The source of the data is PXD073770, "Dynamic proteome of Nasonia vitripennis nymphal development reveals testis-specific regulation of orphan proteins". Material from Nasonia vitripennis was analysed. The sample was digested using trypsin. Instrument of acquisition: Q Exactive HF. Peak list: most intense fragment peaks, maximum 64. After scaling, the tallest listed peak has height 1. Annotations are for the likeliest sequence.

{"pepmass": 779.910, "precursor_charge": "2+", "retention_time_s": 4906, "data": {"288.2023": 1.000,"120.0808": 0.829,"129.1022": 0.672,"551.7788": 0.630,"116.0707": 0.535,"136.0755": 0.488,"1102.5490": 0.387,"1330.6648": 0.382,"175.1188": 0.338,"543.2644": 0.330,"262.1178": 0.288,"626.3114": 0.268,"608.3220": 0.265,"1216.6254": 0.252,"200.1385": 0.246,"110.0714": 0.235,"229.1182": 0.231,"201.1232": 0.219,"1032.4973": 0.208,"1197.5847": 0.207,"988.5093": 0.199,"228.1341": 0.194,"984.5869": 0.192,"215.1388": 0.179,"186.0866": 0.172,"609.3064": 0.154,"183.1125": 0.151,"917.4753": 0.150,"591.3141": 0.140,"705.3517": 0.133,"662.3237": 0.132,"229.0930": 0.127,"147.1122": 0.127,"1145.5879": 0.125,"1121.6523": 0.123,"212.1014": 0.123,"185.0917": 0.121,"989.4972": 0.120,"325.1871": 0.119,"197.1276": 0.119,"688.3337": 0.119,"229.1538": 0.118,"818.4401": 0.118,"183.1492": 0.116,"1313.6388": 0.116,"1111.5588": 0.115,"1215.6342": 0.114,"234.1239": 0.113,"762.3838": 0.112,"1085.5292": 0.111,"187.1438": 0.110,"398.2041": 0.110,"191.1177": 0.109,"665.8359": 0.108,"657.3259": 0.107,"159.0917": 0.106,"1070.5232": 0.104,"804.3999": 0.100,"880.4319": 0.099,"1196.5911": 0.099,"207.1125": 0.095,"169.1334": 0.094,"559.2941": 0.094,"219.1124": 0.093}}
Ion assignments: 116.0707 y1, 136.0755 Y immonium, 201.1232 a2, 229.1182 b2, 229.1538 y2, 325.1871 y3-H2O, 398.2041 int. PSNV, 608.3220 y11-H2O++, 626.3114 b6, 657.3259 b12-NH3++, 665.8359 b12++, 1032.4973 b9, 1145.5879 b10, 1215.6342 y11-H2O, 1216.6254 b11, 1313.6388 b12-NH3, 1330.6648 b12
Likeliest peptide: LDPSNVKDYLANIP
Estimated confidence: firm, 98%
PTMs: none; Molecular formula: C70H111N17O23; Calculated mass: 1557.8039 Da; Cleavages seen: 7 of 13; Protein: Proteasome subunit alpha type (100115262, A0A7M7G9N9); Taxon: Nasonia vitripennis; Measured neutral mass: 1557.805 Da